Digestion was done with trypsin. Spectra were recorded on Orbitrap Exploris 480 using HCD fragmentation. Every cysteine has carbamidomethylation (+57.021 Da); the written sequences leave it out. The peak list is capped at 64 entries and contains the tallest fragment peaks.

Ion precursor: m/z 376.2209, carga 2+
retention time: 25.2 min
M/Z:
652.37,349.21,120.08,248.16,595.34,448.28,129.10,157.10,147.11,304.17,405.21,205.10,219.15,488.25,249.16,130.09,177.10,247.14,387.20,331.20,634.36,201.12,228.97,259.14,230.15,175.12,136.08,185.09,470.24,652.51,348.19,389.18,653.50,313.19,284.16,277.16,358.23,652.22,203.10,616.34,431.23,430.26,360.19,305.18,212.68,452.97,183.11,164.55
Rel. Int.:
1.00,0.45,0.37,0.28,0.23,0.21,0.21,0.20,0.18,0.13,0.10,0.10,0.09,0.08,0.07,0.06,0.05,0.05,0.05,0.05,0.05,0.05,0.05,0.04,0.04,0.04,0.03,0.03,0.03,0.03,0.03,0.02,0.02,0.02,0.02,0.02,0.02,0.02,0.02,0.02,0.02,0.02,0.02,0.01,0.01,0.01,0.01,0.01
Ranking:
1) VGFVTTK (0.99)
Mods: none
Formula: C35H58N8O10
Theoretical neutral mass: 750.4276 Da
Precursor mass error: -0.5 ppm
Intensity explained: 86%
Cleavages seen: 6 of 6
Neutral mass: 750.427 Da
Interpreted peaks:
y1 147.11
y2 248.16
y3 349.21
y4 448.28
y5 595.34
y6 652.37
b2 157.10
b3 304.17
y1-NH3 130.09
y2-H2O 230.15
y3-H2O 331.20
y4-H2O 430.26
y6-H2O 634.36
a2 129.10
int(GF-CO) 177.10
int(VT-H2O) 183.11
int(TT-H2O) 185.09
int(VT) 201.12
int(TT) 203.10
int(GF) 205.10
int(FV-CO) 219.15
int(FV) 247.14
int(FVT) 348.19
int(GFVT) 405.21
immonium F 120.08